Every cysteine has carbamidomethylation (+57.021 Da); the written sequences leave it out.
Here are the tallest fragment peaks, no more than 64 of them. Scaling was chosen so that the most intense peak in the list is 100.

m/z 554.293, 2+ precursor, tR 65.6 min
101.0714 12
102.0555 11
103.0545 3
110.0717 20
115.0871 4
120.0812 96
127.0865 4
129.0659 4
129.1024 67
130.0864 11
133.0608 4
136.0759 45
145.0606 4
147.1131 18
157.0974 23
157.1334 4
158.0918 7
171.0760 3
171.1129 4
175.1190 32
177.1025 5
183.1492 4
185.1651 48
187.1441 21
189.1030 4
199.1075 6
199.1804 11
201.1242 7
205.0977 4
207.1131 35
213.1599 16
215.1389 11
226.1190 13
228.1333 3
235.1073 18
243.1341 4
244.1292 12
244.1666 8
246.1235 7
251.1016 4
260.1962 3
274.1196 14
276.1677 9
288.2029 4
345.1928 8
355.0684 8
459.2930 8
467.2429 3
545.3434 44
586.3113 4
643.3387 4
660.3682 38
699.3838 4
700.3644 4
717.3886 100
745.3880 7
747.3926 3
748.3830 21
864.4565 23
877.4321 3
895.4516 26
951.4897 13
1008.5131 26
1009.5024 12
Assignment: VGSFGN[+0.9840]GTVLR
Est. probability: 99%
Theoretical neutral mass: 1106.5720 Da | Bond coverage: 8 of 10 | Protein's organism: Homo sapiens | Precursor neutral mass: 1106.571 Da | Order taken from the database: G7-V9
Annotation: 717.39 is y7 | 120.08 is F immonium | 129.10 is a2 | 185.17 is int VL-CO | 545.34 is y5 | 660.37 is y6 | 207.11 is int SF-CO | 175.12 is y1 | 1008.51 is y10 | 157.10 is b2 | 864.46 is y8 | 235.11 is int SF | 213.16 is int VL | 226.12 is b3-H2O | 951.49 is y9 | 244.13 is b3 | 158.09 is y1-NH3 | 201.12 is int TV | 177.10 is int FG-CO | 288.20 is y2 | 700.36 is y7-NH3 | 205.10 is int FG | 643.34 is y6-NH3 | 699.38 is y7-H2O | 145.06 is int GS | 467.24 is y9-H2O++

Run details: Taxonomy: Homo sapiens. Digestion enzyme: trypsin. The experiment used HCD for fragmentation.